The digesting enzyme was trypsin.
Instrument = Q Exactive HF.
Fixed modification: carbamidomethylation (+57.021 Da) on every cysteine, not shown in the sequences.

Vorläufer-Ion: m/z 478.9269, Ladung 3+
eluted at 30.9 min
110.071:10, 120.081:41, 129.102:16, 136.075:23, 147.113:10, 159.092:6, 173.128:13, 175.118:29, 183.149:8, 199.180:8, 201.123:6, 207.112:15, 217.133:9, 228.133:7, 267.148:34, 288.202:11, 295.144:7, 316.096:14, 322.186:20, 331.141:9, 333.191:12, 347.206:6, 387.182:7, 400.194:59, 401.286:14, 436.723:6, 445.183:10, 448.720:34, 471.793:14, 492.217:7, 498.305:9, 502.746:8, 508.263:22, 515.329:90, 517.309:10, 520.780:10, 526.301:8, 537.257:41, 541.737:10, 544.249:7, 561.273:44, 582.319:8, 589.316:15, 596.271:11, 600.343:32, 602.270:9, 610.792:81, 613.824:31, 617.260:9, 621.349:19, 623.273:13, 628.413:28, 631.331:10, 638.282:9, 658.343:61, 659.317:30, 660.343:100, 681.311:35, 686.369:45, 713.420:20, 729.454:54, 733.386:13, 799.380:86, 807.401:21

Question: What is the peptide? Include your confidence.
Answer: {"AYNQSAATLNLLR": "very high, 99%"}

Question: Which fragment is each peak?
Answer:
- 136.075: imm Y
- 175.118: y1
- 207.112: a2
- 288.202: y2
- 331.141: b3-H2O
- 401.286: y3
- 498.305: y4-NH3
- 515.329: y4
- 617.260: b6-H2O
- 628.413: y5
- 729.454: y6

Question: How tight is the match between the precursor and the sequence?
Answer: A theoretical m/z of 478.9282 puts the error at -2.6 ppm.

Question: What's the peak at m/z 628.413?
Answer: What appears at m/z 628.413 is y5, namely the last 5 residues (LNLLR), charge 1+.

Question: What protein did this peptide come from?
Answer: Phospho-2-dehydro-3-deoxyheptonate aldolase (PPAR00522_LOCUS17952, A0A7S0YNX8, Polytomella parva), residues 212 to 224.